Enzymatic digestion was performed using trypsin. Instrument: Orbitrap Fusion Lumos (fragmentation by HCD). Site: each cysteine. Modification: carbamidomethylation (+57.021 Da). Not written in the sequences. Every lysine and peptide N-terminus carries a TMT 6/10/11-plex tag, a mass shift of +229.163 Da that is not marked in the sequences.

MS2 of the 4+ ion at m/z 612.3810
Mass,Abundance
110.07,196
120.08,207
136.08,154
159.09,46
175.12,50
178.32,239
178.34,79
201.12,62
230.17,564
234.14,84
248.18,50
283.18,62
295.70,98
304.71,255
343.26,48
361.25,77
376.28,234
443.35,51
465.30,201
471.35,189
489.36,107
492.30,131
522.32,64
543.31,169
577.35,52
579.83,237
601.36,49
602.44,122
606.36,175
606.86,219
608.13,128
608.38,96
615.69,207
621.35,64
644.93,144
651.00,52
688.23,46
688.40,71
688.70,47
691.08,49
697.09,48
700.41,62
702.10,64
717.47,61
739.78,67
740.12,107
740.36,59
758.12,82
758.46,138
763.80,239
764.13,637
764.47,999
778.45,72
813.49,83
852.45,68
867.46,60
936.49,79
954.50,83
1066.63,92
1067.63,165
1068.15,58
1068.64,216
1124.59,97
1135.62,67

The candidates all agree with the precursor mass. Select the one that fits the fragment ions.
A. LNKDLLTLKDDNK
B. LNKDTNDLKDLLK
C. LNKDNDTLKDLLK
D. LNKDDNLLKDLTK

Candidate C. Count the b and y ions that match: 5 for A, 10 for B, 13 for C and 8 for D.

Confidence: almost certain, 99%
Fragment annotation:
230.17	intact tag
343.26	b1
376.28	y1
465.30	b4²⁺
471.35	y2-H2O
489.36	y2
522.32	b5²⁺
577.35	b9³⁺
579.83	b6²⁺
602.44	y3
608.13	parent-NH3⁴⁺
608.38	parent-NH3⁴⁺+i
615.69	b10³⁺
621.35	b7-H2O²⁺
644.93	y7²⁺
691.08	b12³⁺
702.10	y12³⁺
717.47	y4